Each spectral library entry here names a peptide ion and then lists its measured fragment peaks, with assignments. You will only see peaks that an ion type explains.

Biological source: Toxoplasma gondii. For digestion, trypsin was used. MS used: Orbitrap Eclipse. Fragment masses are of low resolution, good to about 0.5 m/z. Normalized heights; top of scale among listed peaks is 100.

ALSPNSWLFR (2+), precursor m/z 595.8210
86.07 [44.65] = immonium L/I
120.07 [18.59] = immonium F
157.11 [59.81] = a2 or y1-H2O
175.05 [10.03] = y1
185.12 [64.70] = b2
254.15 [4.85] = b3-H2O
272.16 [19.03] = b3
322.22 [16.87] = y2
435.35 [17.48] = y3
460.49 [83.98] = y7^2+
503.75 [32.28] = y8^2+
587.00 [15.87] = precursor-H2O^2+
621.40 [15.25] = y4
622.48 [5.38] = y4 13C
708.47 [40.82] = y5
709.50 [16.63] = y5 13C
805.45 [7.46] = y6-NH3
822.46 [29.96] = y6
823.57 [16.63] = y6 13C
919.62 [100.00] = y7
920.60 [37.77] = y7 13C
1006.65 [59.47] = y8
1007.65 [32.40] = y8 13C
Probability: 99%

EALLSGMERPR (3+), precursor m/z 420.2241
86.20 [24.91] = immonium L/I
104.02 [5.51] = immonium M
173.10 [11.46] = a2
175.08 [10.47] = y1
183.17 [9.98] = b2-H2O
201.11 [6.34] = b2
214.75 [10.35] = y3^2+
272.25 [7.54] = y2
373.22 [14.81] = y6^2+
416.85 [100.00] = y7^2+
428.33 [2.46] = y3
473.42 [61.43] = y8^2+
529.99 [23.80] = y9^2+
540.33 [10.42] = y4-NH3
557.39 [2.22] = y4
832.47 [3.51] = y7
833.51 [1.95] = y7 13C
Probability: 99%

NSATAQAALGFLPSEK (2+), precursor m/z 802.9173
120.06 [16.60] = immonium F
129.10 [17.43] = y1-H2O
130.12 [18.66] = y1-NH3
185.08 [21.25] = b2-NH3
202.07 [25.37] = b2
273.17 [28.98] = b3
427.28 [19.04] = b5-H2O
460.26 [100.00] = y4
461.18 [18.95] = y4 13C
545.35 [16.47] = a6
555.27 [13.89] = b6-H2O or y5-H2O
573.27 [25.51] = b6 or y5
777.40 [51.03] = y7
890.61 [16.06] = y8
1032.61 [22.61] = y10
1160.76 [18.26] = y11
1161.88 [12.17] = y11 13C
1231.64 [16.55] = y12
1232.81 [12.49] = y12 13C
1332.86 [23.43] = y13
Probability: 99%

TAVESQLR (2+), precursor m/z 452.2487
74.00 [9.85] = a1
86.11 [26.05] = immonium L/I
145.10 [87.16] = a2
158.12 [4.28] = y1-NH3
173.13 [75.83] = b2
175.18 [14.42] = y1
271.18 [5.60] = y2-NH3
272.17 [7.17] = b3
399.27 [2.86] = y3-NH3
416.26 [7.42] = y3
417.16 [2.47] = y3 13C
503.34 [63.43] = y4
504.33 [18.88] = y4 13C
614.38 [10.21] = y5-H2O
632.43 [94.04] = y5
633.43 [34.18] = y5 13C
713.45 [3.34] = y6-H2O
731.52 [100.00] = y6
732.51 [42.36] = y6 13C
802.52 [15.19] = y7
803.59 [6.44] = y7 13C
Probability: 99%